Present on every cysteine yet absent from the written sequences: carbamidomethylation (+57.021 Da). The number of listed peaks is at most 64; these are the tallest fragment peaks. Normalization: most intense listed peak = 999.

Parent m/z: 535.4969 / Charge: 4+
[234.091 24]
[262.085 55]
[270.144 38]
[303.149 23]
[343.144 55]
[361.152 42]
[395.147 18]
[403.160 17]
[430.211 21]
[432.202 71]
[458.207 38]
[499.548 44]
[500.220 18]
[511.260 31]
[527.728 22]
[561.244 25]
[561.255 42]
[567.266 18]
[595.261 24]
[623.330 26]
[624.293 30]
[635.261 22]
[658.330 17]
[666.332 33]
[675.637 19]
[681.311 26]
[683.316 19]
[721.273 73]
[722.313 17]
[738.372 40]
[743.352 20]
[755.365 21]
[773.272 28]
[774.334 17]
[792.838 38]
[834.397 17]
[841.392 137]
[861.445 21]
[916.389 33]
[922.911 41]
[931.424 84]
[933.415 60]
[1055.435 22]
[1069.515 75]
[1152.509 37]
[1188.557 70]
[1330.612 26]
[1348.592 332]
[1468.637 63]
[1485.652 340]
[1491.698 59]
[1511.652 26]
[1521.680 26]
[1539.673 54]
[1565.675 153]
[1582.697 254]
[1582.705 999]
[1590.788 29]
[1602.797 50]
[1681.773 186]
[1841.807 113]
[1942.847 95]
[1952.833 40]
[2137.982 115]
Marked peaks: y12+ 1582.705; y11+ 1485.652; y10+ 1348.592; y13+ 1681.773; y12-NH3+ 1565.675; y13++ 841.392; y14+ 1841.807; y15+ 1942.847; y7+ 931.424; y8-H2O+ 1069.515; y5+ 721.273; y3+ 432.202; y9+ 1188.557; y11-NH3+ 1468.637; b8-H2O+ 933.415; internal TC 262.085; internal VTC-H2O 343.144; y13+++ 561.255; internal VTC 361.152; b4+ 458.207; y16+++ 681.311; y4+ 561.244; internal TC-CO 234.091; a4+ 430.211; internal PHC 395.147; internal PICE 500.220
Sequence: PVTCVPHCTRPICEPCR
P(correct): 0.99
PTMs: only the fixed ones; Molecular formula: C87H143N29O26S4; Precursor mass error: -2.7 ppm; Matched intensity: 69%; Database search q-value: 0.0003; Precursor neutral mass: 2137.958 Da

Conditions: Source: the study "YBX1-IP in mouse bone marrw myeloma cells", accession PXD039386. Taxon: Mus musculus. Conditions of this sample: material: bone marrow myeloma cells; treatment: immunoprecipitation with anti-YBX1 antibody; extract: YBX1 immunoprecipitate, in-gel trypsin digest. Enzymatic digestion was performed using trypsin. Fragmentation: CID; instrument: Q Exactive HF.